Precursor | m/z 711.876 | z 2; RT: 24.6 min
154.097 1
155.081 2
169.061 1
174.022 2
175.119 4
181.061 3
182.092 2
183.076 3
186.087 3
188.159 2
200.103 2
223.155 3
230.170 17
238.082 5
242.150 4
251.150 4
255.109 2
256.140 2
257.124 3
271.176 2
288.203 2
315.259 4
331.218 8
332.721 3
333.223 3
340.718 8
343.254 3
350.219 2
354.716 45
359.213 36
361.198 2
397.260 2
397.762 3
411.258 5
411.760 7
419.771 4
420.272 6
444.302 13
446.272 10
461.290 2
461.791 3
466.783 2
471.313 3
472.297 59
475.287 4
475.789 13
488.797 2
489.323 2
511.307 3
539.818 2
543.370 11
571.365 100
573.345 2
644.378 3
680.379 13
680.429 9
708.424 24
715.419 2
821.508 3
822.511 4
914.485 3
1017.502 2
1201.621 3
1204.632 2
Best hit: [+229.1629]-IETAAM[+15.9949]DGTLR
Chance of being right: 99%
Lower-ranked matches: none
Mods: a TMT 6/10/11-plex tag on the N-terminus and oxidation on M6; Calculated monoisotopic mass: 1421.7387 Da; From protein: Prolow-density lipoprotein receptor-related protein 1 (Lrp1, G3V928); Residues: 4027-4037; Taxon: Rattus norvegicus; Order not shown by the fragments: M6-D7, G8-T9
Peak annotations:
| m/z | ion |
|---|---|
| 175.119 | y1 |
| 230.170 | tag ion |
| 271.176 | y2-17 |
| 288.203 | y2 |
| 315.259 | a1 |
| 343.254 | b1 |
| 444.302 | a2 |
| 446.272 | y4 |
| 472.297 | b2 |
| 573.345 | b3 |
| 644.378 | b4 |
| 715.419 | b5 |

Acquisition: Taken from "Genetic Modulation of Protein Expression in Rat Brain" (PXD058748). organism=Rattus norvegicus. Experimental condition: material: whole brain. The sample was digested using trypsin. Instrument: Orbitrap Fusion; fragmentation: HCD.